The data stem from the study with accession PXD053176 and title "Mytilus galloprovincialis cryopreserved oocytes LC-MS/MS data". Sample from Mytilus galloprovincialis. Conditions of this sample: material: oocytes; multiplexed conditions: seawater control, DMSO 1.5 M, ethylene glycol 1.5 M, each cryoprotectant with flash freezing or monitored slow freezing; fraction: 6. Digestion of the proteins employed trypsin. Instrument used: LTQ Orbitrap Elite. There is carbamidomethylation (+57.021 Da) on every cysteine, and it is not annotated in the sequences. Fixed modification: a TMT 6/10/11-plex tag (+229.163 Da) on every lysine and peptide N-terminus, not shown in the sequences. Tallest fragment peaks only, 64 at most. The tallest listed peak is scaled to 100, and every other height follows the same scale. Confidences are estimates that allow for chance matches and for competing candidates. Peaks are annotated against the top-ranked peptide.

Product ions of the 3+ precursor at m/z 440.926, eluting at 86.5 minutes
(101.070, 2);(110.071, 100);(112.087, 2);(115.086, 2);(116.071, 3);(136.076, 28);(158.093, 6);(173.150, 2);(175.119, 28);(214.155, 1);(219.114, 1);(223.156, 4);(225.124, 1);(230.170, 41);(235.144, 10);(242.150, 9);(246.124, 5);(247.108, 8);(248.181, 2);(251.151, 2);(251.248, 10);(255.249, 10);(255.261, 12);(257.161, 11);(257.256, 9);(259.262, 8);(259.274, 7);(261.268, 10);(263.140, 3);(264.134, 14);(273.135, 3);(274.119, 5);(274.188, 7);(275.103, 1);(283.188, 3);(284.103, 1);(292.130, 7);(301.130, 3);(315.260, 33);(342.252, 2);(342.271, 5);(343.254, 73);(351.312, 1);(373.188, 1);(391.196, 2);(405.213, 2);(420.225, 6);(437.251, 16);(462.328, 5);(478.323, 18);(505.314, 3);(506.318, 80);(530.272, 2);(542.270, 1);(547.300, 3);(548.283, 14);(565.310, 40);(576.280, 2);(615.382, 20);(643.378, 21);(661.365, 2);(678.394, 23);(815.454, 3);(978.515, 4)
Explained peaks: {"y1 +R": 175.119, "y2 +V": 274.188, "y3 +Y": 437.251, "y4 +Q": 565.310, "y5 +I": 678.394, "y6 +H": 815.454, "y7 +Y": 978.515, "b1 +I": 343.254, "b2 +Y": 506.318, "b3 +H": 643.378, "y1-NH3": 158.093, "y2-NH3": 257.161, "y3-NH3": 420.225, "y4-H2O": 547.300, "y4-NH3": 548.283, "y5-NH3": 661.365, "a1": 315.260, "a2": 478.323, "a3": 615.382, "internal IQ-CO": 214.155, "internal HI-CO": 223.156, "internal YV-CO": 235.144, "internal IQ": 242.150, "internal HI": 251.151, "internal YV": 263.140, "internal QY-CO": 264.134, "internal YH-CO": 273.135, "internal QY": 292.130, "internal YH": 301.130, "internal QYV": 391.196, "internal IQY": 405.213, "internal YHIQ": 542.270, "Q immonium": 101.070, "H immonium": 110.071, "R-NH3 immonium": 112.087, "Y immonium": 136.076, "whole tag": 230.170}
Peptide: IYHIQYVR
Probability: 0.99
Mods: only the fixed ones
Elemental formula: C60[13C]4H98N15[15N]O14
Monoisotopic mass: 1319.7553 Da
Source protein: Uncharacterized protein (MGAL_10B005921, A0A8B6GW18)
Protein positions: 10-17
Residues the ladder does not order: none